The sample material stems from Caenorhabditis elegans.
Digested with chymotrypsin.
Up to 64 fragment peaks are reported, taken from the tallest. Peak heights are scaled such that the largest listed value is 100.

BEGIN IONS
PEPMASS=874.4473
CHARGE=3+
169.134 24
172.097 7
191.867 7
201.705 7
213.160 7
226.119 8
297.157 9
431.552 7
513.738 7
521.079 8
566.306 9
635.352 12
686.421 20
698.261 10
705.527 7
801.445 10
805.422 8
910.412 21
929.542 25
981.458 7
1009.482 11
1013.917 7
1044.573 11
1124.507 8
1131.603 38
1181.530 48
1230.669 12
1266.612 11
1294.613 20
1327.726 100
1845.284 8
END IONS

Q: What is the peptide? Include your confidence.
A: VLGDHLC[Carbamidomethyl]DVDGIPVSDKDVARDLL
Posterior probability: 0.99

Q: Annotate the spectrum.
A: 1327.726 y12, 1181.530 b11, 1131.603 y10, 929.542 y8, 910.412 b8, 686.421 y6, 1294.613 b12, 635.352 b6, 1230.669 y11, 1266.612 a12, 1009.482 b9, 1044.573 y9, 801.445 y7, 566.306 y10²⁺, 1124.507 b10, 213.160 b2